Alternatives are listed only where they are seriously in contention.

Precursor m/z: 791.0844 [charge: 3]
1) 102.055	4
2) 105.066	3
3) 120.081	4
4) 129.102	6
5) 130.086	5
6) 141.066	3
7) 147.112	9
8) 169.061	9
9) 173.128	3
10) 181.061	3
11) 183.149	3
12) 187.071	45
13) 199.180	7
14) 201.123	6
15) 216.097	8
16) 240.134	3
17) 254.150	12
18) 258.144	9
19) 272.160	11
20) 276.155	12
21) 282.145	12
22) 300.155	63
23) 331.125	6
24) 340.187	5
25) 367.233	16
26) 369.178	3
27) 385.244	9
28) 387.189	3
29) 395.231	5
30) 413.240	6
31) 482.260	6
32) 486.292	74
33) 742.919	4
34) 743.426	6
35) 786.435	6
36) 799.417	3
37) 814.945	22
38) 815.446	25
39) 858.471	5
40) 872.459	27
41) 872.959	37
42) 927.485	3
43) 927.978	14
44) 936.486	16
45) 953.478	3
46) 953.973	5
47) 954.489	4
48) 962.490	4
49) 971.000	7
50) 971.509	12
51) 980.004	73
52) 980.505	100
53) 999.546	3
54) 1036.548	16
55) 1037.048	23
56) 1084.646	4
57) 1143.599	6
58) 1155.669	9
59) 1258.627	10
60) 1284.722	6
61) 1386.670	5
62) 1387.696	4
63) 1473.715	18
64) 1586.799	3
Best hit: EGLISQDGSSLEALLRTDPLEK (99%)
Chemical formula: C101H171N27O38; Theoretical neutral mass: 2370.2278 Da; Cleavages seen: 14 of 21; Measured neutral mass: 2370.231 Da
Explained peaks: 102.055: a1, 129.102: y1-H2O, 130.086: y1-NH3, 147.112: y1, 169.061: b2-H2O, 173.128: internal IS-CO, 187.071: b2, 201.123: internal IS, 216.097: internal SQ, 258.144: y2-H2O, 272.160: a3, 276.155: y2, 282.145: b3-H2O, 300.155: b3, 331.125: internal SQD, 340.187: internal PLE, 385.244: a4, 395.231: b4-H2O, 413.240: b4, 482.260: b5-H2O, 486.292: y4, 742.919: y13²⁺, 743.426: y13²⁺ isotope, 786.435: y14²⁺, 814.945: y15²⁺, 815.446: y15²⁺ isotope, 858.471: y7, 872.459: y16²⁺, 872.959: y16²⁺ isotope, 927.485: y17-H2O²⁺, 927.978: y17-NH3²⁺, 936.486: y17²⁺, 971.000: y18-H2O²⁺, 971.509: y18-H2O²⁺ isotope, 980.004: y18²⁺, 980.505: y18²⁺ isotope, 1036.548: y19²⁺, 1037.048: y19²⁺ isotope, 1155.669: y10, 1284.722: y11

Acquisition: Origin (species): Homo sapiens. Sample conditions: method: Q Exactive, LC-MS/MS. Digestion protease: trypsin. Spectra were acquired by HCD fragmentation.